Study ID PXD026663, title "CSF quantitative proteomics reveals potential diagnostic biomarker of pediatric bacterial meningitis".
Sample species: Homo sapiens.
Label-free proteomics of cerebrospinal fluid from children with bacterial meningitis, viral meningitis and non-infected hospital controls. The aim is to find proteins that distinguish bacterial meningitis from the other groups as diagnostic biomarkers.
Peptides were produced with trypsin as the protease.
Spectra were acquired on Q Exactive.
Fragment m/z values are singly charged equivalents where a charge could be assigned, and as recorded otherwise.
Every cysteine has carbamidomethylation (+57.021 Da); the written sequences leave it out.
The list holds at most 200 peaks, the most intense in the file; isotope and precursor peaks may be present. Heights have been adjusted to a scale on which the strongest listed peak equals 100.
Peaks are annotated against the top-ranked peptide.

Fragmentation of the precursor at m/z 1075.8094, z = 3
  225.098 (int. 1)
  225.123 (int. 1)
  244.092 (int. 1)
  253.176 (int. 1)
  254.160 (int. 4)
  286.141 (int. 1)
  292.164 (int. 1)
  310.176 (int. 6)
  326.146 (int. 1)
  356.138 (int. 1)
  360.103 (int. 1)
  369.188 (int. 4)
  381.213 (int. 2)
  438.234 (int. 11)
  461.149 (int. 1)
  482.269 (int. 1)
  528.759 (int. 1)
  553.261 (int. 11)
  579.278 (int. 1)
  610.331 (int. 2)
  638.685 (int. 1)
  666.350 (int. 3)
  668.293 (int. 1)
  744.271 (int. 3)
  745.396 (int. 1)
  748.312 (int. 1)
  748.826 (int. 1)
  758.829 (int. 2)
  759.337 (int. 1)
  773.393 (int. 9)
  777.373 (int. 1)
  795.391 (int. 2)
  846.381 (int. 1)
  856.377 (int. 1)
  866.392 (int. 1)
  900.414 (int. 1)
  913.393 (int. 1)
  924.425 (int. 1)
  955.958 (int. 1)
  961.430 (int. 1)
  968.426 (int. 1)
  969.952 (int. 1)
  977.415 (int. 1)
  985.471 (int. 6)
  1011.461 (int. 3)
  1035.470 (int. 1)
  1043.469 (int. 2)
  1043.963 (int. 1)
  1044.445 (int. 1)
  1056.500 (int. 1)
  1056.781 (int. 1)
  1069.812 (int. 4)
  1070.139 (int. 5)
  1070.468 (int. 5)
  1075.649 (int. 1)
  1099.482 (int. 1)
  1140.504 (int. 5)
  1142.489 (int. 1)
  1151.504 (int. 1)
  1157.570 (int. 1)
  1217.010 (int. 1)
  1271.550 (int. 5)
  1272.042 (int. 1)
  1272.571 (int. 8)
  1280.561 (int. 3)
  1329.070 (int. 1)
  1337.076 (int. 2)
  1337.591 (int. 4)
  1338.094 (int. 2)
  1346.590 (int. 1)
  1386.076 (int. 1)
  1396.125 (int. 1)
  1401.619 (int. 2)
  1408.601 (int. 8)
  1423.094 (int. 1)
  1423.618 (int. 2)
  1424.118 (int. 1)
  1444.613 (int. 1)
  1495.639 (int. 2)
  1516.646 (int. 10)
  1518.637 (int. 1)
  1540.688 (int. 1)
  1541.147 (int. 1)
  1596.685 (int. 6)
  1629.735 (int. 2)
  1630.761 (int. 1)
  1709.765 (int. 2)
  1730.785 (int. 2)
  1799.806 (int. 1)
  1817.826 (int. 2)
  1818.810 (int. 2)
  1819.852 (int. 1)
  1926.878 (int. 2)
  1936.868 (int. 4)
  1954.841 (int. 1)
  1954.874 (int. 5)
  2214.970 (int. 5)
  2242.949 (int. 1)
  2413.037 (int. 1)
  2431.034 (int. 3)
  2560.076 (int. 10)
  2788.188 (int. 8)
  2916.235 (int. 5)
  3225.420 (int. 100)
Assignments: 310.176: y(2) +YK | 381.213: y(3) +A | 438.234: y(4) +G | 553.261: y(5) +N(deam) | 666.350: y(6) +L | 795.391: y(7) +E | 924.425: y(8) +E | 1011.461: y(9) +S | 1140.504: y(10) +E | 1271.550: y(11) +M | 1408.601: y(12) +H | 1495.639: y(13) +S | 1596.685: y(14) +T | 1709.765: y(15) +I | 977.415: y(17) 2+ +ED | 254.160: b(2) +RP | 369.188: b(3) +D | 482.269: b(4) +I | 610.331: b(5) +Q | 773.393: b(6) +Y | 985.471: b(8) +PD | 1056.500: b(9) +A | 528.759: b(9) 2+ | 579.278: b(10) 2+ +T | 1272.571: b(11) +D | 1401.619: b(12) +E | 1516.646: b(13) +D | 758.829: b(13) 2+ | 1629.735: b(14) +I | 1730.785: b(15) +T | 1817.826: b(16) +S | 1954.874: b(17) +H | 1043.469: b(18) 2+ +M | 2214.970: b(19) +E | 1151.504: b(20) 2+ +S | 2431.034: b(21) +E | 2560.076: b(22) +E | 1337.076: b(23) 2+ +L | 2788.188: b(24) +N(deam) | 1423.094: b(25) 2+ +G | 2916.235: b(26) +A | 292.164: y(2)-H2O | 777.373: y(7)-H2O | 846.381: y(15)-H2O 2+ | 1799.806: b(16)-H2O | 900.414: b(16)-H2O 2+ | 1936.868: b(17)-H2O | 1142.489: b(20)-H2O 2+ | 2413.037: b(21)-H2O | 1386.076: b(24)-NH3 2+ | 745.396: a(6) | 1926.878: a(17) | 1069.812: precursor-H2O 3+ | 3225.420: precursor | 225.098: int SH | 244.092: int N(deam)GA | 286.141: int LN(deam)G | 326.146: int TSH | 356.138: int SHM | 360.103: int DED | 461.149: int TDED | 759.337: b(13) 2+ iso1 | 1043.963: b(18) 2+ iso1 | 1070.139: precursor-H2O 3+ iso1 | 1070.468: precursor-H2O 3+ iso2
Best match: RPDIQYPDATDEDITSHMESEELN(deam)GAYK 0.99
Chemical formula: C136H205N35O54S; Calculated monoisotopic mass: 3224.4092 Da; Error: -0.9 ppm; Bonds covered: 24 of 27; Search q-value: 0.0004; Taxon: Homo sapiens; Observed mass: 3224.406 Da; Order not fixed by the main ion series: R1-P2, P7-D8, Y27-K28